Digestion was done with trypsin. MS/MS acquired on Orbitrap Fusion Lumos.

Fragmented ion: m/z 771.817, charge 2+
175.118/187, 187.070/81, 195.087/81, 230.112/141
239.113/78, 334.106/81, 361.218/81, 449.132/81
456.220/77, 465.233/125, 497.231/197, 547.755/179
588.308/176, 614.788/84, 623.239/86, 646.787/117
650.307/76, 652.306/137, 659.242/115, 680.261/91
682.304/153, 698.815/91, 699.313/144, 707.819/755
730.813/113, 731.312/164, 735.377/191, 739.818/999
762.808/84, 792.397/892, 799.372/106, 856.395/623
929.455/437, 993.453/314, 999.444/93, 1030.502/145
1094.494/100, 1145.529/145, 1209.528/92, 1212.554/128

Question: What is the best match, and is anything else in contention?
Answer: DAM(+15.99)DTHGFGM(+15.99)SSVR
ID confidence: 0.99

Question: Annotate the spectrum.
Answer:
precursor-CH4SO 2+: 739.818
y8-CH4SO: 792.397
y8: 856.395
y9-CH4SO: 929.455
y9: 993.453
y9 2+: 497.231
y7-CH4SO: 735.377
y1: 175.118
y10 2+: 547.755
y6-CH4SO: 588.308
y11-CH4SO: 1145.529
y10-CH4SO: 1030.502
y6: 652.306
y9-CH4SO 2+: 465.233
y7: 799.372
y10: 1094.494
y11: 1209.528
b7-CH4SO: 680.261
b6-CH4SO: 623.239
precursor-H2O 2+: 762.808
y3: 361.218
b2: 187.070
b3: 334.106
b4: 449.132

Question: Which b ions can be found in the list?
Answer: b2, b3 and b4.

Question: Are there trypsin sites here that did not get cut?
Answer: Missed sites: 0.